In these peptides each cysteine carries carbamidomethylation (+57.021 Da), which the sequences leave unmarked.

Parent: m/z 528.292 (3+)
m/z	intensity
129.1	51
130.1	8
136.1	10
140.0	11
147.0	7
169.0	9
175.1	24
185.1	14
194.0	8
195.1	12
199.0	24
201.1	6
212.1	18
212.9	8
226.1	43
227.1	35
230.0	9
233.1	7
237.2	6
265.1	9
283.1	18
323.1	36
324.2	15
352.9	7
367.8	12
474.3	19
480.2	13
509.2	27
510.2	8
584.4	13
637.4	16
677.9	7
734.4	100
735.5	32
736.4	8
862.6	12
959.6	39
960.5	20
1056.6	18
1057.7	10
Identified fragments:
* 136.1 = Imm-Y
* 175.1 = y1+
* 194.0 = y3++
* 212.1 = b2-H2O+
* 230.0 = b2+
* 283.1 = b3-H2O+
* 367.8 = y6++
* 474.3 = y4+
* 480.2 = y8++
* 509.2 = b5-H2O+
* 584.4 = y10-H2O++
* 637.4 = y5+
* 734.4 = y6+
* 735.5 = y6+ 13C
* 862.6 = y7+
* 959.6 = y8+
* 960.5 = y8+ 13C
* 1056.6 = y9+
* 1057.7 = y9+ 13C
Plausible peptides:
  QTAPEPPKPYSLVR 0.99
Mods: none
Molecular formula: C72H115N19O21
Calculated monoisotopic mass: 1581.8515 Da
Explained intensity: 56%
Backbone bonds with an ion: 9 of 13
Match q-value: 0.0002
Observed mass: 1581.854 Da

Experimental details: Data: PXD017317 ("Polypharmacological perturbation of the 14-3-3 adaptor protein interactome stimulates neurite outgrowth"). Sampled organism(s): Rattus norvegicus. Conditions of this sample: material: cortical neuron lysate; time: 7 days in vitro; extract: GST-14-3-3 epsilon pull-down. Proteins were proteolysed with trypsin. The measurements were made on Orbitrap Fusion. The fragment scans are low resolution (about ±0.5 m/z).